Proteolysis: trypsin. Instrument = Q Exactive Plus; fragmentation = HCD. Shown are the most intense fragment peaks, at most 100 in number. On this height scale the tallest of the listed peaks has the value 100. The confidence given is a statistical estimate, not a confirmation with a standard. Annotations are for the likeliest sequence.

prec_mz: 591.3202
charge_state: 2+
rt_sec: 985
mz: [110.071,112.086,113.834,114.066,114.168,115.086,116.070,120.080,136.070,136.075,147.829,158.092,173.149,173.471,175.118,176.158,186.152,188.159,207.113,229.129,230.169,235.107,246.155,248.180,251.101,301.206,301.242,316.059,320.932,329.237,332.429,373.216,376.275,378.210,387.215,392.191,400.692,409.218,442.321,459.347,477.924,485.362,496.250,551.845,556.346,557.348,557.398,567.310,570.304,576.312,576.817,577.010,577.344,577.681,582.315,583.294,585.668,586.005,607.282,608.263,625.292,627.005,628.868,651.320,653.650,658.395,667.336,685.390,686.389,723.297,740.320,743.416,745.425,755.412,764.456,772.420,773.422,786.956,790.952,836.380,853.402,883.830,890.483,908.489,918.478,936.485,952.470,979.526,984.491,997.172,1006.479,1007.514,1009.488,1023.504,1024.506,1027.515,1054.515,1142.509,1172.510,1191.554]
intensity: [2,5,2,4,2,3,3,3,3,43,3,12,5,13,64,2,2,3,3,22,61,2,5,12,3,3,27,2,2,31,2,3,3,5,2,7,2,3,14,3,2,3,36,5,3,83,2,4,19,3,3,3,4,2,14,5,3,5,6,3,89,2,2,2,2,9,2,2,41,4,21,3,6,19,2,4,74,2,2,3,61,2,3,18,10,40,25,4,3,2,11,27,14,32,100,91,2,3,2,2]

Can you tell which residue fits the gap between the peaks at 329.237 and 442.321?
A gap of 113.084 fits leucine or isoleucine (L/I), residue mass 113.084.

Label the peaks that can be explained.
175.118 (y1) | 246.155 (y2) | 409.218 (y3) | 496.250 (y4) | 625.292 (y5) | 740.320 (y6) | 853.402 (y7) | 329.237 (b1) | 442.321 (b2) | 557.348 (b3) | 686.389 (b4) | 773.422 (b5) | 936.485 (b6) | 1007.514 (b7) | 158.092 (y1-NH3) | 229.129 (y2-NH3) | 392.191 (y3-NH3) | 607.282 (y5-H2O) | 608.263 (y5-NH3) | 723.297 (y6-NH3) | 836.380 (y7-NH3) | 755.412 (b5-H2O) | 918.478 (b6-H2O) | 301.242 (a1) | 658.395 (a4) | 745.425 (a5) | 908.489 (a6) | 979.526 (a7) | 582.315 (prec-H2O²⁺) | 207.113 (int(YA-CO)) | 235.107 (int(YA)) | 251.101 (int(SY)) | 112.086 (Imm-R-NH3) | 136.075 (Imm-Y) | 230.169 (whole tag)

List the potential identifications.
(+229.16)-VLDESYAR
Posterior probability: 0.99
Close rivals: none

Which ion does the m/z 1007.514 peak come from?
m/z 1007.514 represents b7, namely the first 7 residues (VLDESYA), charge 1+.